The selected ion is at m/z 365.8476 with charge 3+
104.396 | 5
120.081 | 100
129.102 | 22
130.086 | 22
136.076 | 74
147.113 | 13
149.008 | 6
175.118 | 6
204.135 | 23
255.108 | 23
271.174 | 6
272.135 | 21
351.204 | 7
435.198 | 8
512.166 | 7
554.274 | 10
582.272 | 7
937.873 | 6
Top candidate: DRYFYFGK
P(correct): 0.99
Modified residues: none
Chemical formula: C54H70N12O13
Calculated mass: 1094.5185 Da
Precursor mass error: +2.2 ppm
Share of listed intensity explained: 90%
Cleavages seen: 6 of 7
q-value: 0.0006
From protein: Pancreatic adenocarcinoma up-regulated factor (ZG16B, Q96DA0)
Neutral mass: 1094.521 Da
Explained peaks: 120.081 = immonium F | 129.102 = y1-H2O+ | 130.086 = y1-NH3+ | 136.076 = immonium Y | 147.113 = y1+ | 204.135 = y2+ | 255.108 = b2-NH3+ | 272.135 = b2+ | 351.204 = y3+ | 435.198 = b3+ | 554.274 = a4+ | 582.272 = b4+

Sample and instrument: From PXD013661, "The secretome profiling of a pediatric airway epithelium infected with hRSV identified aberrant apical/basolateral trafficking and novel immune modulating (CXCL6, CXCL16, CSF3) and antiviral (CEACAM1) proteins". The sample originates from Homo sapiens. Recorded for this sample: material: well-differentiated pediatric bronchial epithelial cell culture secretome; time: 96 hours post-infection. Proteolysis was carried out with trypsin. Fragmentation was carried out by HCD, with Q Exactive as the instrument.